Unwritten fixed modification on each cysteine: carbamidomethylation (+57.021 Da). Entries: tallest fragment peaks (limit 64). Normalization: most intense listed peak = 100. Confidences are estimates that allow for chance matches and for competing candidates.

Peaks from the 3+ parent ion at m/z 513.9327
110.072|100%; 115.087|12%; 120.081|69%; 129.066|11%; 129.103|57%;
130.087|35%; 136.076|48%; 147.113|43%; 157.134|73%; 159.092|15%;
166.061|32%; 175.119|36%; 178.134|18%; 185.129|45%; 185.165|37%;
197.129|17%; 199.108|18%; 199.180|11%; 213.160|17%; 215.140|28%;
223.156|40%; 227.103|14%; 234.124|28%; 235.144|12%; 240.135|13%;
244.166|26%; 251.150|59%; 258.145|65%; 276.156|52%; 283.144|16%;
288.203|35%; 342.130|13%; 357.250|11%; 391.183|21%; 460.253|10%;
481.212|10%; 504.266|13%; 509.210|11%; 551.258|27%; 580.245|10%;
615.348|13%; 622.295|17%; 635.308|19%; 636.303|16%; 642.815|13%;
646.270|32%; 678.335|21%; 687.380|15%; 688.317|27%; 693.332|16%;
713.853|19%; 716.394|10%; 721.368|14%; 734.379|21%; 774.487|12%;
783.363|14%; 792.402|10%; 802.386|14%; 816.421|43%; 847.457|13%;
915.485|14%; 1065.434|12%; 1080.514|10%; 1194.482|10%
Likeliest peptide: IAAGENHLVMLDEK
Reliability: confident, 99%
Lower-ranked matches: nothing close
Mods: none
Formula: C66H110N18O22S
Precursor mass error: -0.0 ppm
Bond coverage: 10 of 13
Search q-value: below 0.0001
Measured neutral mass: 1538.776 Da
Order taken from the database: G4-H7
Annotation: 147.113: y1, 276.156: y2, 391.183: y3, 504.266: y4, 635.308: y5, 734.379: y6, 847.457: y7, 642.815: y11²⁺, 678.335: y12²⁺, 713.853: y13²⁺, 185.129: b2, 693.332: b7, 129.103: y1-H2O, 130.087: y1-NH3, 258.145: y2-H2O, 157.134: a2, 110.072: imm. H

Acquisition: Enzyme used for proteolysis: trypsin. How were the ions fragmented? By HCD.